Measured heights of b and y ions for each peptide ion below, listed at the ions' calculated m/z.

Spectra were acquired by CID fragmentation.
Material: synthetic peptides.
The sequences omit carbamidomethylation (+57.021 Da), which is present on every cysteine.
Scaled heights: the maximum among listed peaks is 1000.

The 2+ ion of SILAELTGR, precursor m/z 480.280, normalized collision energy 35
- (175.119,13) <y1>
- (201.123,396) <b2>
- (223.640,1) <y4 2+>
- (232.140,226) <y2>
- (288.161,5) <y5 2+>
- (314.207,325) <b3>
- (333.188,294) <y3>
- (380.222,532) <y7 2+>
- (385.245,225) <b4>
- (436.764,8) <y8 2+>
- (446.272,318) <y4>
- (514.287,139) <b5>
- (575.315,503) <y5>
- (627.371,152) <b6>
- (646.352,718) <y6>
- (728.419,174) <b7>
- (759.436,1000) <y7>
- (785.440,12) <b8>
- (872.520,1) <y8>

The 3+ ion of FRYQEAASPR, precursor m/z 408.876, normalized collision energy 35
- (175.119,23) <y1>
- (180.106,16) <y3 2+>
- (215.624,54) <y4 2+>
- (234.124,8) <b3 2+>
- (251.143,79) <y5 2+>
- (272.172,135) <y2>
- (298.153,136) <b4 2+>
- (304.177,73) <b2>
- (315.664,24) <y6 2+>
- (359.204,531) <y3>
- (362.674,384) <b5 2+>
- (379.693,11) <y7 2+>
- (398.193,887) <b6 2+>
- (430.241,1000) <y4>
- (433.711,517) <b7 2+>
- (461.225,61) <y8 2+>
- (467.240,15) <b3>
- (477.227,67) <b8 2+>
- (501.278,319) <y5>
- (525.754,7) <b9 2+>
- (539.275,23) <y9 2+>
- (595.299,95) <b4>
- (630.321,71) <y6>
- (724.341,145) <b5>
- (795.378,54) <b6>
- (866.416,5) <b7>
- (953.448,1) <b8>

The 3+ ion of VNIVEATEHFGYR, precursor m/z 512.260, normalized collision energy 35
- (175.119,7) <y1>
- (198.106,4) <y3 2+>
- (214.119,178) <b2>
- (271.640,1) <y4 2+>
- (327.203,97) <b3>
- (338.182,2) <y2>
- (340.169,8) <y5 2+>
- (395.204,11) <y3>
- (404.690,7) <y6 2+>
- (426.271,41) <b4>
- (455.214,52) <y7 2+>
- (490.733,69) <y8 2+>
- (497.254,28) <b9 2+>
- (542.272,10) <y4>
- (555.254,509) <y9 2+>
- (555.314,509) <b5>
- (570.788,4) <b10 2+>
- (599.299,2) <b11 2+>
- (604.788,879) <y10 2+>
- (626.351,16) <b6>
- (661.330,1000) <y11 2+>
- (679.331,7) <y5>
- (680.830,6) <b12 2+>
- (718.352,208) <y12 2+>
- (727.398,2) <b7>
- (808.374,2) <y6>
- (856.441,1) <b8>
- (909.421,4) <y7>
- (980.458,2) <y8>
- (993.500,1) <b9>
- (1109.501,1) <y9>
- (1208.569,1) <y10>

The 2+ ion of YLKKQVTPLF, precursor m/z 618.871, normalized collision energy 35
- (277.155,106) <b2>
- (279.170,67) <y2>
- (331.205,2) <b5 2+>
- (376.223,512) <y3>
- (380.739,10) <b6 2+>
- (405.250,26) <b3>
- (431.263,18) <b7 2+>
- (477.271,288) <y4>
- (479.790,52) <b8 2+>
- (480.797,278) <y8 2+>
- (533.345,44) <b4>
- (536.332,758) <b9 2+>
- (537.340,104) <y9 2+>
- (576.339,9) <y5>
- (661.403,51) <b5>
- (704.398,24) <y6>
- (760.472,347) <b6>
- (832.493,229) <y7>
- (861.519,1000) <b7>
- (958.572,12) <b8>
- (960.588,225) <y8>
- (1071.656,24) <b9>
- (1073.672,6) <y9>

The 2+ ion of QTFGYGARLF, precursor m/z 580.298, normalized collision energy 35
- (166.086,9) <y1>
- (230.114,58) <b2>
- (279.170,92) <y2>
- (282.169,1) <y5 2+>
- (363.700,9) <y6 2+>
- (377.182,25) <b3>
- (392.211,14) <y7 2+>
- (434.203,18) <b4>
- (435.271,171) <y3>
- (441.217,26) <b8 2+>
- (465.745,98) <y8 2+>
- (497.759,129) <b9 2+>
- (506.309,118) <y4>
- (516.269,25) <y9 2+>
- (563.330,1000) <y5>
- (597.267,28) <b5>
- (654.288,6) <b6>
- (725.325,16) <b7>
- (726.393,125) <y6>
- (783.415,172) <y7>
- (881.426,47) <b8>
- (930.483,188) <y8>
- (994.510,6) <b9>
- (1031.531,9) <y9>

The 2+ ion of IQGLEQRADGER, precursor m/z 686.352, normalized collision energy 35
- (242.150,33) <b2>
- (299.171,27) <b3>
- (304.162,9) <y2>
- (361.183,572) <y3>
- (412.255,10) <b4>
- (413.233,4) <b7 2+>
- (416.207,143) <y7 2+>
- (448.751,3) <b8 2+>
- (476.210,42) <y4>
- (506.265,2) <b9 2+>
- (537.270,3) <y9 2+>
- (541.298,25) <b5>
- (547.247,82) <y5>
- (565.781,85) <y10 2+>
- (599.297,13) <b11 2+>
- (629.810,17) <y11 2+>
- (669.357,151) <b6>
- (703.348,6) <y6>
- (825.458,37) <b7>
- (831.407,45) <y7>
- (896.495,37) <b8>
- (960.449,10) <y8>
- (1011.522,1000) <b9>
- (1068.543,17) <b10>
- (1130.555,11) <y10>
- (1197.586,218) <b11>
- (1258.613,2) <y11>

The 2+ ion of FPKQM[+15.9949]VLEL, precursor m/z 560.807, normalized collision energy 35
- (245.128,47) <b2>
- (251.145,1) <b4 2+>
- (261.145,385) <y2>
- (373.223,24) <b3>
- (374.197,210) <b6 2+>
- (374.229,210) <y3>
- (438.747,127) <y7 2+>
- (487.273,98) <y8 2+>
- (495.260,1000) <b8 2+>
- (501.282,14) <b4>
- (620.332,3) <y5>
- (648.317,6) <b5>
- (747.386,190) <b6>
- (748.391,33) <y6>
- (860.470,594) <b7>
- (876.486,95) <y7>
- (973.539,15) <y8>
- (989.512,275) <b8>

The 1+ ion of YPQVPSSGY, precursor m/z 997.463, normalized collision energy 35
- (326.135,31) <y3>
- (389.182,77) <b3>
- (413.167,19) <y4>
- (488.250,530) <b4>
- (510.219,1000) <y5>
- (585.303,29) <b5>
- (609.288,174) <y6>
- (672.335,41) <b6>
- (737.346,39) <y7>
- (759.367,104) <b7>
- (816.389,196) <b8>
- (834.399,123) <y8>

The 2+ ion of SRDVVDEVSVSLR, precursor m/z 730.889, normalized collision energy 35
- (244.140,38) <b2>
- (288.203,27) <y2>
- (359.167,109) <b3>
- (375.235,38) <y3>
- (395.227,4) <y7 2+>
- (401.190,12) <b7 2+>
- (458.236,34) <b4>
- (474.303,36) <y4>
- (494.241,11) <b9 2+>
- (502.275,11) <y9 2+>
- (557.304,64) <b5>
- (561.336,95) <y5>
- (587.291,10) <b11 2+>
- (609.322,9) <y11 2+>
- (660.404,250) <y6>
- (672.331,955) <b6>
- (687.373,59) <y12 2+>
- (789.446,1000) <y7>
- (801.374,163) <b7>
- (900.442,88) <b8>
- (904.473,238) <y8>
- (987.474,50) <b9>
- (1003.542,168) <y9>
- (1086.543,71) <b10>
- (1102.610,169) <y10>
- (1173.575,48) <b11>
- (1217.637,163) <y11>
- (1286.659,88) <b12>

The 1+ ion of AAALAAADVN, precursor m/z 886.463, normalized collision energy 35
- (398.240,27) <b5>
- (469.277,50) <b6>
- (489.230,6) <y5>
- (540.314,106) <b7>
- (560.267,14) <y6>
- (655.341,154) <b8>
- (673.352,7) <y7>
- (744.389,4) <y8>
- (754.409,1000) <b9>